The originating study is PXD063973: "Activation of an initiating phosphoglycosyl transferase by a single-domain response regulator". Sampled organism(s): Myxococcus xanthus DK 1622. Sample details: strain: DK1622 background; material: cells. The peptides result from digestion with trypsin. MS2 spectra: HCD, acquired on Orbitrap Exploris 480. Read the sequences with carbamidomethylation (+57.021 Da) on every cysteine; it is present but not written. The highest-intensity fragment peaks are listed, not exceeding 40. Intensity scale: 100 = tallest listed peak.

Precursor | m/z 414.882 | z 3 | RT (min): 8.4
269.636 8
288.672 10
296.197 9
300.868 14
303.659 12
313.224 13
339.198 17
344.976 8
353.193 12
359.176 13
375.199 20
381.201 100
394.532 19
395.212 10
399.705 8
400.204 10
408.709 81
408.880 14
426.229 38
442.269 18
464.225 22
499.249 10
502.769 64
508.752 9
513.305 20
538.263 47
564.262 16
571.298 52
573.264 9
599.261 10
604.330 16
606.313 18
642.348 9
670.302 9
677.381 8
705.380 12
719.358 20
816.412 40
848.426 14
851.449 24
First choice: THRPGGVYEAR, 0.99
Modified residues: none | Calculated monoisotopic mass: 1241.6265 Da | Share of listed intensity explained: 46% | Cleavages seen: 7 of 10 | From protein: 1,4-alpha-glucan branching enzyme GlgB (glgB, Q1D654) | Organism: Myxococcus xanthus | Observed mass: 1241.624 Da | Peptide ends: one end was not made by the enzyme | Residues whose order the peaks leave open: P4-G6, A10-R11
What each peak is: [(269.636, "y4 2+"), (303.659, "b6 2+"), (353.193, "b7 2+"), (375.199, "y3"), (381.201, "y10 3+"), (395.212, "b3"), (408.880, "parent-H2O 3+"), (499.249, "b9 2+"), (502.769, "y9 2+"), (538.263, "y4"), (571.298, "y10 2+"), (606.313, "b6"), (677.381, "a7"), (705.380, "b7"), (848.426, "y8")]